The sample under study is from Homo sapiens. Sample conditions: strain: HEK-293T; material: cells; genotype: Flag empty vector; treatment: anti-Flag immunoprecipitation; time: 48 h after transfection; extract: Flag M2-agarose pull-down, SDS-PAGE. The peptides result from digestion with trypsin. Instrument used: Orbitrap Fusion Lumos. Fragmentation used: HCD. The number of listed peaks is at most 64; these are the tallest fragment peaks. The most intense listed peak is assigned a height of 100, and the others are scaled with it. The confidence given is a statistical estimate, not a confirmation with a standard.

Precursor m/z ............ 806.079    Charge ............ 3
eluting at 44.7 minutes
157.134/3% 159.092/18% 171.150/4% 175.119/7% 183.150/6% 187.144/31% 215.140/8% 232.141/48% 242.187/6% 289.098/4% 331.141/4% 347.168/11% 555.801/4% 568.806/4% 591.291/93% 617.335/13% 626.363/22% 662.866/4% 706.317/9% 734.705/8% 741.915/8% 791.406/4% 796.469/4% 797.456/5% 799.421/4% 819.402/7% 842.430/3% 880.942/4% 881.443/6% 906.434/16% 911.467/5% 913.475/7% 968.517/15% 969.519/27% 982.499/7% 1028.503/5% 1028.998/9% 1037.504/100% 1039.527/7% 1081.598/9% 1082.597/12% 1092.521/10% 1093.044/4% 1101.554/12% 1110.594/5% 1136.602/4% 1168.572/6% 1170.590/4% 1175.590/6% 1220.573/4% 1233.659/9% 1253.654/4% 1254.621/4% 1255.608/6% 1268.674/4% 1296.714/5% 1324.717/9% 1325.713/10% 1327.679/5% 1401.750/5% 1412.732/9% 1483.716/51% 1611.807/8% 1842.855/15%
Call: TLKPTDRPSSLGAWSLDPFN[Deamidated]GR
P(correct): 0.99
Also possible: none
Modified residues: deamidation on N20; Chemical formula: C107H166N30O34; Monoisotopic mass: 2415.2183 Da; Intensity explained: 59%; Cleavages seen: 12 of 21; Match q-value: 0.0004
What each peak is: immonium W 159.092, y(1) 175.119, a(2) 187.144, b(2) 215.140, y(2) 232.141, LK internal 242.187, y(3) 347.168, y(5) 591.291, b(13)++ 662.866, y(6) 706.317, y(20)+++ 734.705, b(15)++ 799.421, y(7) 819.402, y(16)++ 880.942, y(16)++ M+1 881.443, y(8) 906.434, b(17)++ 913.475, y(19)-H2O++ 1028.503, y(19)-NH3++ 1028.998, y(19)++ 1037.504, y(9) 1092.521, b(20)++ 1093.044, y(20)++ 1101.554, y(11) 1220.573, b(13) 1324.717, b(13) M+1 1325.713